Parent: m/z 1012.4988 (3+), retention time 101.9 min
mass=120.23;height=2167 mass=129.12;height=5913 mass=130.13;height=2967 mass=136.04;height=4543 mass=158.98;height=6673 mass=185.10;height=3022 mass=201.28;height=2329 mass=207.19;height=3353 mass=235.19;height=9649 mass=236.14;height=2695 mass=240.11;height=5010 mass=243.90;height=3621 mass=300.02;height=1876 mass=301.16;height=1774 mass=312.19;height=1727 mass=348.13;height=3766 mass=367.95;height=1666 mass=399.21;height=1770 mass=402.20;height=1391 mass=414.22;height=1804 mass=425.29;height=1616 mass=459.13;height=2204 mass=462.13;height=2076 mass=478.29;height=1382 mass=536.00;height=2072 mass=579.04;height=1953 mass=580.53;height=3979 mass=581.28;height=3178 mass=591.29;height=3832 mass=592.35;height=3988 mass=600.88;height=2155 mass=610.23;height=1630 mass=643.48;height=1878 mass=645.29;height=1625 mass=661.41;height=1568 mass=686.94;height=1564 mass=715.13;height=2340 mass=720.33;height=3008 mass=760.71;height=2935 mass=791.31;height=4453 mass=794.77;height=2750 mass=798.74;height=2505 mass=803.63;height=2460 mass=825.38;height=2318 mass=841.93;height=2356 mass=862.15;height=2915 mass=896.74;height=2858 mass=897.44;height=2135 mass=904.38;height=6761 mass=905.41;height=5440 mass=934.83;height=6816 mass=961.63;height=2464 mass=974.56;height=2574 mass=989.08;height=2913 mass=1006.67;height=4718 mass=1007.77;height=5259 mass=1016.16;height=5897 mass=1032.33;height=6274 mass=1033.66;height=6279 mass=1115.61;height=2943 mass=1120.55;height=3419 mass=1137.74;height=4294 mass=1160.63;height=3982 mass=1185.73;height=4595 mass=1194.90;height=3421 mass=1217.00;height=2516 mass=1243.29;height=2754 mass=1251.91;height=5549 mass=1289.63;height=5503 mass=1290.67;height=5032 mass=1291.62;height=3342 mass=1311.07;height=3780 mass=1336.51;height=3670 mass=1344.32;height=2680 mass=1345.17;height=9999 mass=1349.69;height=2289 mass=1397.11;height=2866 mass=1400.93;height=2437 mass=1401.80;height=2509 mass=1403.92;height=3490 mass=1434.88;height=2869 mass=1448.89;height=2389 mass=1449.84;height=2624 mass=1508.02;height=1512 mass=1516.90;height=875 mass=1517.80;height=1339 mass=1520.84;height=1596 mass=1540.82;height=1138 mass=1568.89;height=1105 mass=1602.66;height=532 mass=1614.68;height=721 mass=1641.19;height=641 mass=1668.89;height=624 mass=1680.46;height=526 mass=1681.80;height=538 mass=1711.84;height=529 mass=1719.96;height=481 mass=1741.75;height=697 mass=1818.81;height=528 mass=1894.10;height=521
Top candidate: AYLWDNNKDVVEWLEKQLAEEEGTR (0.99)
Mods: none | Formula: C135H203N35O45 | Error: +2.4 ppm | Share of listed intensity explained: 35% | Bond coverage: 16 of 24 | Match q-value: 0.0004 | Taxon: Xenopus laevis | Order taken from the database: D5-K8, V11-E12, W13-L14, E22-R25
Identified fragments: 136.04 is immonium Y, 158.98 is immonium W, 207.19 is a2, 235.19 is b2, 348.13 is b3, 462.13 is y4, 591.29 is y5, 610.23 is b10^2, 645.29 is y11^2, 720.33 is y6, 791.31 is y7, 794.77 is y13^2, 904.38 is y8, 934.83 is y23^3, 989.08 is y24^3, 1006.67 is parent-18^3, 1016.16 is y17^2, 1032.33 is y9, 1120.55 is b9, 1160.63 is y10, 1251.91 is y21^2, 1289.63 is y11, 1290.67 is y11 iso1

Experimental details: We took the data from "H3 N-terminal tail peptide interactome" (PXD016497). Biological source: Xenopus laevis. Conditions of this sample: material: egg extract; extract: biotinylated H3.3 N-terminal tail peptide pull-down, streptavidin beads. Peptides were generated by digestion with trypsin. The instrument was Orbitrap Fusion, and the fragmentation method was HCD. Fragment m/z values are accurate only to about 0.5.